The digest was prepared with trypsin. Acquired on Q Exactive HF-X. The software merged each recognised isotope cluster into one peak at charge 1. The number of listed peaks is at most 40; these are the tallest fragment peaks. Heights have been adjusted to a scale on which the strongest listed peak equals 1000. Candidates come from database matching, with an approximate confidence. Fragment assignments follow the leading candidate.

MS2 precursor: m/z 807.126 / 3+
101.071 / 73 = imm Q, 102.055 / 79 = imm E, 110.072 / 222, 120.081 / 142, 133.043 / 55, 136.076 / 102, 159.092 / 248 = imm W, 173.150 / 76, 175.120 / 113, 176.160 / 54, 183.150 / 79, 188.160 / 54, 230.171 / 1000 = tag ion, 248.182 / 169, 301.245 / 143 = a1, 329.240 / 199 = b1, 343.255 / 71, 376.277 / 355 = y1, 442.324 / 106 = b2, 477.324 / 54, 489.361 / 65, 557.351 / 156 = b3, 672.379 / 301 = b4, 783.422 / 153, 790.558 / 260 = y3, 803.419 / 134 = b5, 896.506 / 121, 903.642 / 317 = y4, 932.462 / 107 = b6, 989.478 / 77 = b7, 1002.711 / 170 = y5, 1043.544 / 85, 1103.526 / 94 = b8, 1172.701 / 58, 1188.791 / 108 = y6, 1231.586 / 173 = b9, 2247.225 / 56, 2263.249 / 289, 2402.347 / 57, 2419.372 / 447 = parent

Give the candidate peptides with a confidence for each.
- [TMT6plex]-VLDDMEGNQWVLGK[TMT6plex]K[TMT6plex] (near certain)

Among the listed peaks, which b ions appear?
b1, b2, b3, b4, b5, b6, b7, b8 and b9.

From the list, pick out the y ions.
y1, y3, y4, y5 and y6.